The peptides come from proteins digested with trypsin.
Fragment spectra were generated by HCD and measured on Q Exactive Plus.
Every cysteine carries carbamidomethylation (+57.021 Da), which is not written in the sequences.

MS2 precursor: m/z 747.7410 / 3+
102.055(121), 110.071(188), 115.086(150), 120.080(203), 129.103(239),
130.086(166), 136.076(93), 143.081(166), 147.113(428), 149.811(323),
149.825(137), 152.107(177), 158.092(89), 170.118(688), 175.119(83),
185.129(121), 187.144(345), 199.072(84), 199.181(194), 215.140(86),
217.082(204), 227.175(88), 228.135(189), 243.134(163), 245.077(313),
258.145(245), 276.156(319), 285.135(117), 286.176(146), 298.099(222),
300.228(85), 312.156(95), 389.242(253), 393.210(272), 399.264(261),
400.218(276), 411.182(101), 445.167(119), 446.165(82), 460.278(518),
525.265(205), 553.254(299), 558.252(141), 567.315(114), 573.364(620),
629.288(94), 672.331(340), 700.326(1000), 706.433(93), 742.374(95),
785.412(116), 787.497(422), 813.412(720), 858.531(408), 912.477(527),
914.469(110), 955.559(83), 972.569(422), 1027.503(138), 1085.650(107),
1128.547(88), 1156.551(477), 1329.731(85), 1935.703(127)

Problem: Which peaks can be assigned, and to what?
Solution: 147.113 (y1), 276.156 (y2), 389.242 (y3), 460.278 (y4), 573.364 (y5), 787.497 (y6), 858.531 (y7), 972.569 (y8), 1085.650 (y9), 1329.731 (y11), 143.081 (b2), 553.254 (b5), 700.326 (b6), 813.412 (b7), 912.477 (b8), 1027.503 (b9), 1156.551 (b10), 129.103 (y1-H2O), 130.086 (y1-NH3), 258.145 (y2-H2O), 955.559 (y8-NH3), 115.086 (a2), 525.265 (a5), 672.331 (a6), 785.412 (a7), 1128.547 (a10), 185.129 (AL internal), 215.140 (EL-CO internal), 217.082 (DE-CO internal), 228.135 (LN internal), 243.134 (EL internal), 245.077 (DE internal), 285.135 (HF internal), 286.176 (AK[+86.0368] internal), 298.099 (CH internal), 399.264 (AK[+86.0368]L internal), 400.218 (NAK[+86.0368] internal), 411.182 (LCH internal), 445.167 (CHF internal), 558.252 (LCHF internal), 102.055 (immonium E), 110.071 (immonium H), 120.080 (immonium F)

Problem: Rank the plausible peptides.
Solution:
  AALCHFIVDELNAK[+86.0368]LALEK (probable)